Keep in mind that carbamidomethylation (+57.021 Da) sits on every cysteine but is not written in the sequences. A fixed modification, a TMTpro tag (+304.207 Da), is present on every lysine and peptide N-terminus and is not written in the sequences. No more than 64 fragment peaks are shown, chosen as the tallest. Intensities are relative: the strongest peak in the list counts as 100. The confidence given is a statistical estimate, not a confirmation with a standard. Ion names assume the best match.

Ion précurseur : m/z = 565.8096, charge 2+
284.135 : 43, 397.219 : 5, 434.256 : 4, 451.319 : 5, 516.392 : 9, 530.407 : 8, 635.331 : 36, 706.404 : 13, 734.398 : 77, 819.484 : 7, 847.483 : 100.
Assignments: 284.135 -> y2; 397.219 -> y3; 434.256 -> b1; 635.331 -> b3; 706.404 -> a4; 734.398 -> b4; 819.484 -> a5; 847.483 -> b5
Top candidate: ESNVLHQ, probability 0.95
Calculated monoisotopic mass: 1129.6052 Da
Precursor mass error: -0.5 ppm
Share of listed intensity explained: 93%
Bonds covered: 4 of 6
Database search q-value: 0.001
Organism: Homo sapiens

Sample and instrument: The sample under study is from Homo sapiens. Conditions of this sample: run type: fraction series; extract: whole proteome (no phospho-enrichment); tmt channels: vehicle (DMSO) or ALK inhibitor (AL1), monoculture or coculture with fibroblasts, 4 replicates each; fraction: 05. Cleaved with trypsin. Instrument used: Q Exactive.